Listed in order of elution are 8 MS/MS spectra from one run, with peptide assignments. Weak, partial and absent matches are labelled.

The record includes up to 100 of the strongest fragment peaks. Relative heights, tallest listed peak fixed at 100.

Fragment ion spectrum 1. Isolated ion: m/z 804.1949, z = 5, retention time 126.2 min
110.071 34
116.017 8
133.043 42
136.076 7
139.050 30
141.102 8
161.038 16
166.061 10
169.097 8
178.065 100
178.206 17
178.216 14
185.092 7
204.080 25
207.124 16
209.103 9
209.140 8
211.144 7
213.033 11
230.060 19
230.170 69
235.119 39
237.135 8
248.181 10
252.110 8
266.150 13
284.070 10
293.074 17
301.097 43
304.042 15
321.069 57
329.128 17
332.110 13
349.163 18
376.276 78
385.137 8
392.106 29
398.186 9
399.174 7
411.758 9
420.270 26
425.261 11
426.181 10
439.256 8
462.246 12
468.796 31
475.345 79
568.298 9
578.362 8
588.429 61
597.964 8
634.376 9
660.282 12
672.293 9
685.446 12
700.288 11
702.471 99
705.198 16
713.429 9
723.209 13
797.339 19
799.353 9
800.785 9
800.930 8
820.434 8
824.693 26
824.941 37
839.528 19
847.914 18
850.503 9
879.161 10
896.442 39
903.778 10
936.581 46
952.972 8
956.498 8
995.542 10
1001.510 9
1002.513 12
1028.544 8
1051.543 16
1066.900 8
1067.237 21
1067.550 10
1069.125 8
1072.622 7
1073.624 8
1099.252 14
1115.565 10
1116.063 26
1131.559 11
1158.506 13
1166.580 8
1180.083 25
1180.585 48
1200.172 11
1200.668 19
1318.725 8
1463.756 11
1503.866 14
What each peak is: y4 at 702.47, y2 at 475.35, y1 at 376.28, intact tag at 230.17, y3 at 588.43, b2 at 321.07, y6 at 936.58, a1 at 133.04, H immonium at 110.07, y6^2 at 468.80, b3 at 392.11, y5^2 at 420.27, y5 at 839.53, y16^2 iso1 at 1200.67, internal PHN at 349.16, a2 at 293.07, internal PAC[+57.0215] at 329.13, b6-18 at 705.20, y11 at 1503.87, internal TDD at 332.11, b6 at 723.21, internal PPA at 266.15, internal PPAC[+57.0215]YA at 660.28, internal PHNL at 462.25, y4-17 at 685.45, internal PAC[+57.0215]YAH at 700.29, y16^2 at 1200.17, y18^3 at 879.16, internal PPAC[+57.0215] at 426.18, internal EFK[+229.1629] at 634.38, precursor-17^5 at 800.79, internal PLVEE at 568.30, y5-17^2 at 411.76, y14^2 at 1069.13, internal PLVE at 439.26, Y immonium at 136.08
Rank 1: C[+57.0215]C[+57.0215]ATDDPPAC[+57.0215]YAHVFDEFK[+229.1629]PLVEEPHNLVK[+229.1629] [0.90]
Modified residues: carbamidomethylation on C1, carbamidomethylation on C2, carbamidomethylation on C10, a TMT 6/10/11-plex tag on K19 and a TMT 6/10/11-plex tag on K30; Measured neutral mass: 4015.938 Da; Residues the ladder does not order: T4-D6, P7-A12, H13-V14, F15-D16, E17-K19, P20-E24

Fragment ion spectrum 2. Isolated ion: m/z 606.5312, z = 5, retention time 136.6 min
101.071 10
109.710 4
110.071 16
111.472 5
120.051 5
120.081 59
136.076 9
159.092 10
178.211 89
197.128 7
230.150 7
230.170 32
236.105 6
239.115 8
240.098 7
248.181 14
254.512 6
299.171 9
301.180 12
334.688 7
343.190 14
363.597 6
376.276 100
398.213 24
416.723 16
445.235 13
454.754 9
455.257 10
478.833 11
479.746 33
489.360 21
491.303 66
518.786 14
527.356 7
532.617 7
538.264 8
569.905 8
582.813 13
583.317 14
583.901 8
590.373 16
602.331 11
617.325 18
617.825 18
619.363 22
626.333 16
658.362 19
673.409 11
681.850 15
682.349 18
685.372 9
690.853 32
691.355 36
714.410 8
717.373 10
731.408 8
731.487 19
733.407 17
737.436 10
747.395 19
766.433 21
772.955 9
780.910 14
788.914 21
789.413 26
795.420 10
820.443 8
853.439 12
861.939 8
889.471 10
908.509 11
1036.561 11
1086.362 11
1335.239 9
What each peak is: y1 at 376.28, y2 at 491.30, F immonium at 120.08, b10^2 iso1 at 691.36, b10^2 at 690.85, intact tag at 230.17, b12-17^2 at 789.41, b5^2 at 398.21, y3 at 619.36, b12-18^2 at 788.91, y4 at 766.43, b11^2 at 747.40, b4 at 658.36, b9-17^2 at 617.83, b9-18^2 at 617.33, b10-17^2 at 682.35, H immonium at 110.07, b9^2 at 626.33, b10-18^2 at 681.85, b8^2 iso1 at 583.32, b7^2 at 518.79, b8^2 at 582.81, y3-18^2 at 301.18, b13-17^2 at 853.44, y3-17 at 602.33, b7 at 1036.56, b6 at 908.51, Q immonium at 101.07, b6^2 iso1 at 455.26, b5 at 795.42, internal LNA at 299.17, b6^2 at 454.75, b13^2 at 861.94
Rank 1: [+229.1629]-EAVEHLQQSELTQQLNALFQDK[+229.1629] as its M+1 isotope [0.99]
Modified residues: a TMT 6/10/11-plex tag on the N-terminus and a TMT 6/10/11-plex tag on K22; Measured neutral mass: 3027.620 Da (M+1 peak); Residues the ladder does not order: E1-E4, T12-Q13, Q14-L18

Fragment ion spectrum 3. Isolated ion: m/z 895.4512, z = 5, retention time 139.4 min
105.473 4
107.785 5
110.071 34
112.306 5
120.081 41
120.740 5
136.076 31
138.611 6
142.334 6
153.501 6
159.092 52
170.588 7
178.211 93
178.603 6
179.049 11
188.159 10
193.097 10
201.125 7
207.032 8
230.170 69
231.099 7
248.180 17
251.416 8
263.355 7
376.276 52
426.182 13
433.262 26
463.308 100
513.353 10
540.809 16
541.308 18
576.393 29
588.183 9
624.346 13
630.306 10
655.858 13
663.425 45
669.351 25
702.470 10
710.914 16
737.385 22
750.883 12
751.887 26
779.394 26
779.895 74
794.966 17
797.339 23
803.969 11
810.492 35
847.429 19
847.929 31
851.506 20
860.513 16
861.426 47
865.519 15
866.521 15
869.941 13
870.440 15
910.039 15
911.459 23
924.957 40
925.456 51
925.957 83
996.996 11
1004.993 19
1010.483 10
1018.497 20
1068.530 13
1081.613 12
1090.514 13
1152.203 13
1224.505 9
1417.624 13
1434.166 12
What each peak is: y2 at 463.31, b11^2 iso2 at 925.96, b9^2 iso1 at 779.90, intact tag at 230.17, W immonium at 159.09, y1 at 376.28, b11^2 iso1 at 925.46, y4 at 663.43, F immonium at 120.08, b11^2 at 924.96, y5 at 810.49, H immonium at 110.07, Y immonium at 136.08, y3 at 576.39, b3^2 at 433.26, b9^2 at 779.39, b7^2 at 669.35, b5^2 iso1 at 541.31, b5^2 at 540.81, b3 iso1 at 866.52, b3 at 865.52, b8^2 at 750.88
Rank 1: [+229.1629]-YK[+229.1629]DQSPC[+57.0215]YGYQWVSAENEEAYHTANLVFSLSK[+229.1629] as its M+1 isotope [0.90]
Modified residues: a TMT 6/10/11-plex tag on the N-terminus, a TMT 6/10/11-plex tag on K2, carbamidomethylation on C7 and a TMT 6/10/11-plex tag on K32; Measured neutral mass: 4472.220 Da (M+1 peak); Residues the ladder does not order: Y1-D3, Q4-S5, P6-C7, Y10-Q11, W12-V27

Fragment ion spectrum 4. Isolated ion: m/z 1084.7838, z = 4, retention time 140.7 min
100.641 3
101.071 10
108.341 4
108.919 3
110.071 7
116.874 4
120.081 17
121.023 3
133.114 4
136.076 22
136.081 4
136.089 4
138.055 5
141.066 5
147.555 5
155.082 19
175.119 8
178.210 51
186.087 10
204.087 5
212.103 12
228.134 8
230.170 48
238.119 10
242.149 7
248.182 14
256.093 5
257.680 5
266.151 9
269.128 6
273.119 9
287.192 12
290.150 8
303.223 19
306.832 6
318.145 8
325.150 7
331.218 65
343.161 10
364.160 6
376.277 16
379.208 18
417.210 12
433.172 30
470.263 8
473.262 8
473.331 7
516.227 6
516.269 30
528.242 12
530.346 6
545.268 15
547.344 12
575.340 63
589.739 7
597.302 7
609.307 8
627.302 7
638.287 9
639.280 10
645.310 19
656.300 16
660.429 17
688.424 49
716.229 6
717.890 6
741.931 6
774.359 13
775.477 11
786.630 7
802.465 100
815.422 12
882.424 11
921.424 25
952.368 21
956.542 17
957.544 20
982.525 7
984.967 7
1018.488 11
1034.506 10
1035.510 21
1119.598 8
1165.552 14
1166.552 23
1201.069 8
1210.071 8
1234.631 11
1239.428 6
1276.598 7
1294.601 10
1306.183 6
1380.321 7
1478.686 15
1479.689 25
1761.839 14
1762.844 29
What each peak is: b5 at 802.47, b1 at 331.22, b3 at 575.34, b4 at 688.42, intact tag at 230.17, y4 at 516.27, internal PGYD at 433.17, y15 iso1 at 1762.84, y12 iso1 at 1479.69, y7 at 921.42, y9 iso1 at 1166.55, Y immonium at 136.08, y8 iso1 at 1035.51, b7 iso1 at 957.54, internal PG at 155.08, y5 at 645.31, a1 at 303.22, y3 at 379.21, b7 at 956.54, F immonium at 120.08, a4 at 660.43, y12 at 1478.69, y9 at 1165.55, y15 at 1761.84, y6 at 774.36, internal NP at 212.10, internal PGTSGQ at 528.24, a3 at 547.34, b9 at 1234.63, Q immonium at 101.07, internal GN[+0.9840]GI at 343.16, y8 at 1034.51, internal GQ at 186.09, internal SGQ at 273.12, y1 at 175.12, internal PGY at 318.15, internal IN at 228.13, b8 at 1119.60, internal PSVGQQ at 597.30, H immonium at 110.07, internal IQ at 242.15, y5-18 at 627.30
Rank 1: [+229.1629]-TPFINPGYDTGN[+0.9840]GIQLPGTSGQQPSVGQQMIFEEHGFR as its M+1 isotope [0.75] / something unlisted [0.25]
Measured neutral mass: 4335.106 Da (M+1 peak)

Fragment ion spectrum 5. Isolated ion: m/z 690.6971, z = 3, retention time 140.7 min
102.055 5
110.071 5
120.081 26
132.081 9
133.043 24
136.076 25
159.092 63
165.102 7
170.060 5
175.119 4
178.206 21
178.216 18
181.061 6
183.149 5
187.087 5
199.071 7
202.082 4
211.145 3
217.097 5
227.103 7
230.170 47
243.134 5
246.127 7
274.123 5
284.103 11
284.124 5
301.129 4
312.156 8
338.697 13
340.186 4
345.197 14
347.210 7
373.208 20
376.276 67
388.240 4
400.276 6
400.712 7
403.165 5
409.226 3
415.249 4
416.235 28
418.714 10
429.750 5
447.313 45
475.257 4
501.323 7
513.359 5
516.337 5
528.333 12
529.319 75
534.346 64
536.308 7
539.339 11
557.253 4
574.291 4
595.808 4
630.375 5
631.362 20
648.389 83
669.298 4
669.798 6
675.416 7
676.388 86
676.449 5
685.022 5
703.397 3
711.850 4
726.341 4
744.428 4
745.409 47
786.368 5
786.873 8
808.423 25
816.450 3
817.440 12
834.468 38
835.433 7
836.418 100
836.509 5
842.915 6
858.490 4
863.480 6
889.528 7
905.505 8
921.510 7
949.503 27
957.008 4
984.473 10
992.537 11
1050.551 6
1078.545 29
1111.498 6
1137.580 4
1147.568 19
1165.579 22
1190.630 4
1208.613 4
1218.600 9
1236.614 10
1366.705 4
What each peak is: b5 at 836.42, b4 at 676.39, y4 at 648.39, b3 at 529.32, y1 at 376.28, y3 at 534.35, W immonium at 159.09, intact tag at 230.17, y2 at 447.31, y5 at 834.47, b7 at 1078.55, b2 at 416.24, b6 at 949.50, F immonium at 120.08, a5 at 808.42, C(cam) immonium at 133.04, b8 at 1165.58, y4-17 at 631.36, b8-18 at 1147.57, b1 at 345.20, y5-17 at 817.44, y7 at 992.54, b9 at 1236.61, b9-18 at 1218.60, y6 at 905.51, a6 at 921.51, internal C[+57.0215]L-28 at 246.13, a3 at 501.32, a7 at 1050.55, E immonium at 102.06, y4-18 at 630.38, internal C[+57.0215]LE at 403.17, y3-18 at 516.34, internal C[+57.0215]L at 274.12, internal LE at 243.13, precursor-17^3 at 685.02, internal WN at 301.13, internal NS at 202.08, a8 at 1137.58, a9 at 1208.61, a2 at 388.24, y5-17^2 at 409.23, y5-18 at 816.45
Rank 1: [+229.1629]-N[+0.9840]ALFC[+57.0215]LESAWNSAK[+229.1629] [0.99]
Modified residues: a TMT 6/10/11-plex tag on the N-terminus, deamidation on N1, carbamidomethylation on C5 and a TMT 6/10/11-plex tag on K14; Measured neutral mass: 2069.069 Da; Residues the ladder does not order: none

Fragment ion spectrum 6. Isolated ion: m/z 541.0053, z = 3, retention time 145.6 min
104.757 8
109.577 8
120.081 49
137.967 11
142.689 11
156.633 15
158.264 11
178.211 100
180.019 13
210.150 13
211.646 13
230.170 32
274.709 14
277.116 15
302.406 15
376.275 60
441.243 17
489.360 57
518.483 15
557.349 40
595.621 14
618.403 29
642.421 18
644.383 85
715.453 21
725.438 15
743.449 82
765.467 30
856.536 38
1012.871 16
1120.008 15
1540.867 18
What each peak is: b4 at 644.38, b5 at 743.45, y1 at 376.28, y2 at 489.36, F immonium at 120.08, b3 at 557.35, b6 at 856.54, intact tag at 230.17, y4 at 765.47, y3 at 618.40, a5 at 715.45, b5-18 at 725.44, internal FE at 277.12
Rank 1: [+229.1629]-VLN[+0.9840]SVLFELK[+229.1629] [0.95]
Modified residues: a TMT 6/10/11-plex tag on the N-terminus, deamidation on N3 and a TMT 6/10/11-plex tag on K10; Measured neutral mass: 1619.994 Da; Residues the ladder does not order: V1-N3

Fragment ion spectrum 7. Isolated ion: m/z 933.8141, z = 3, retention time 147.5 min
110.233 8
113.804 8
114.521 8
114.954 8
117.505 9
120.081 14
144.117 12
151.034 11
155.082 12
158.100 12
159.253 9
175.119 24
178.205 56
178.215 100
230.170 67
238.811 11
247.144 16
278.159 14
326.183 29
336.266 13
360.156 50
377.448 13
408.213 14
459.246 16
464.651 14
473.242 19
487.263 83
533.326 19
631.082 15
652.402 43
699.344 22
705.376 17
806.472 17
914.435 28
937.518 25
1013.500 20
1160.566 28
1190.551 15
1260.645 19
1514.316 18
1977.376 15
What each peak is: y5 at 487.26, intact tag at 230.17, internal PFD at 360.16, b3 at 652.40, y3-17 at 326.18, y9 at 914.44, y11 at 1160.57, b6 at 937.52, y1 at 175.12, y7 at 699.34, y10 at 1013.50, internal PFDL at 473.24, b5 at 806.47, b10^2 at 705.38, F immonium at 120.08
Rank 1: FFK[+229.1629]PGMPFDLMVFVTNPDGSPAR [0.90]
Modified residues: a TMT 6/10/11-plex tag on K3; Measured neutral mass: 2798.420 Da; Residues the ladder does not order: F1-K3, P4-G5, P7-L10, M11-V12, T15-N16, P17-D18, G19-A22

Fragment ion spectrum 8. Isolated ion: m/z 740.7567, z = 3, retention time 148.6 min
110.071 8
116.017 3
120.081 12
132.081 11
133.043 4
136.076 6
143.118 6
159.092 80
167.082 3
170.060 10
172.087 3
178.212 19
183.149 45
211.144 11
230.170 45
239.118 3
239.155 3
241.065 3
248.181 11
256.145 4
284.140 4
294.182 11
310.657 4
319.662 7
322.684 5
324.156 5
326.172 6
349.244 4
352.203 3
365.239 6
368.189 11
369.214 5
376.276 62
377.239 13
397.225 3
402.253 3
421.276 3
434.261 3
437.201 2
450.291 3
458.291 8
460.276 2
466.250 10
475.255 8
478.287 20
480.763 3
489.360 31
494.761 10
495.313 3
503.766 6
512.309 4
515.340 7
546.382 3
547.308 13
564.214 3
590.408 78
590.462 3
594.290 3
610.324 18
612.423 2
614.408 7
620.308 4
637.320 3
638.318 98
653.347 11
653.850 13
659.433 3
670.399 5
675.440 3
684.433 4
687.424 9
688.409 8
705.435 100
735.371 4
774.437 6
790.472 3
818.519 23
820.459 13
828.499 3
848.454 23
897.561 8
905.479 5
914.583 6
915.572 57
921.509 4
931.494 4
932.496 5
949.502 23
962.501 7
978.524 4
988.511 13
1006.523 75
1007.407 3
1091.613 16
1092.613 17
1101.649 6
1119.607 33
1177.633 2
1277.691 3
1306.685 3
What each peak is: y4 at 705.44, b3 at 638.32, W immonium at 159.09, y3 at 590.41, b7 at 1006.52, y1 at 376.28, y6 at 915.57, internal PL-28 at 183.15, intact tag at 230.17, b8 at 1119.61, y2 at 489.36, y5 at 818.52, b6 at 949.50, b5 at 848.45, b2 at 478.29, a3 at 610.32, a8 iso1 at 1092.61, a8 at 1091.61, b1 at 377.24, b7-18 at 988.51, a5 at 820.46, F immonium at 120.08, internal PL at 211.14, y4-18 at 687.42, y6^2 at 458.29, y4-17 at 688.41, y6-18 at 897.56, y7 at 1101.65, internal PIN[+0.9840] at 326.17, internal PLTG at 369.21, b6-18 iso1 at 932.50, a7 at 978.52, b6-18 at 931.49, a6 at 921.51, internal WP at 284.14, a1 at 349.24, internal WP-28 at 256.15, b3-18 at 620.31, b4 at 735.37, C(cam) immonium at 133.04, internal IWP at 397.23, a2 at 450.29, b2-18 at 460.28
Rank 1: [+229.1629]-FTC[+57.0215]PLTGIWPIN[+0.9840]TLK[+229.1629] [0.99]
Modified residues: a TMT 6/10/11-plex tag on the N-terminus, carbamidomethylation on C3, deamidation on N12 and a TMT 6/10/11-plex tag on K15; Measured neutral mass: 2219.248 Da; Residues the ladder does not order: none

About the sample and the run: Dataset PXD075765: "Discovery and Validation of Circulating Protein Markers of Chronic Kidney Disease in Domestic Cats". The sample material stems from Felis catus. Protease for the digest: trypsin. Spectrometer: Orbitrap Fusion Lumos.